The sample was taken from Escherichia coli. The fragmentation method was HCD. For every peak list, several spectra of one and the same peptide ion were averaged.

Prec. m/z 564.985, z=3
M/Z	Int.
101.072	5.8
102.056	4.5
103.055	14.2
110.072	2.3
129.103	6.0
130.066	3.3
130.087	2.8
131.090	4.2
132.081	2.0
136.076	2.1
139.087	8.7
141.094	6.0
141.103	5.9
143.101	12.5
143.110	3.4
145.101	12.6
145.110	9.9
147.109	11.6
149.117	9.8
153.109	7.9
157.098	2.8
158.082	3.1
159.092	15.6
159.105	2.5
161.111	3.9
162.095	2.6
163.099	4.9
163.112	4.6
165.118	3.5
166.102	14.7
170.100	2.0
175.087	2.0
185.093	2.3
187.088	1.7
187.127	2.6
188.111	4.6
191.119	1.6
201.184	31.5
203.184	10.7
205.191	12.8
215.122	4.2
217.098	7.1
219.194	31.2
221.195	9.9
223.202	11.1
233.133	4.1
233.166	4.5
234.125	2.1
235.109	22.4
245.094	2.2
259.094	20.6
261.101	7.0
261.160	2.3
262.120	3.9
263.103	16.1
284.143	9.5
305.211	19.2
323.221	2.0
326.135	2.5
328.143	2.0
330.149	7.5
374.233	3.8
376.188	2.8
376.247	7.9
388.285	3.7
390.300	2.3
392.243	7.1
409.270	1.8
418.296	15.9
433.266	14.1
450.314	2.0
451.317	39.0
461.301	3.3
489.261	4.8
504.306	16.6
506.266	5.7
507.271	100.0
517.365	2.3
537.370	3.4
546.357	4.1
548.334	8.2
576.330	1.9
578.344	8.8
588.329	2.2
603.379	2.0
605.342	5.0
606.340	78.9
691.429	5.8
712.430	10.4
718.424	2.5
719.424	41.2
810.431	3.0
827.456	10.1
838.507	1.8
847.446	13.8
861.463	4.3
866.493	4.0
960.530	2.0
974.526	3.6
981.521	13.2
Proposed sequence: [iTRAQ8plex]-SDVLFN[Deamidated]FNK[iTRAQ8plex]
Confidence: 99%
PTMs: an iTRAQ 8-plex tag on the N-terminus, deamidation on N6 and an iTRAQ 8-plex tag on K9; Formula: C64[13C]14H121N17[15N]2O22; Calculated monoisotopic mass: 1691.9344 Da; Explained intensity: 40%; Bond coverage: 7 of 8; Organism: Escherichia coli; Stretches of unproven order: F7-N8
Peak assignments: 305.211 (tag ion); 376.188 (int(LFN[Deamidated])); 392.243 (b1+); 451.317 (y1+); 489.261 (b2-H2O+); 507.271 (b2+); 548.334 (y2-NH3+); 578.344 (a3+); 588.329 (b3-H2O+); 606.340 (b3+); 691.429 (a4+); 712.430 (y3+); 719.424 (b4+); 810.431 (y4-NH3+); 827.456 (y4+); 838.507 (a5+); 866.493 (b5+); 974.526 (y5+); 981.521 (b6+)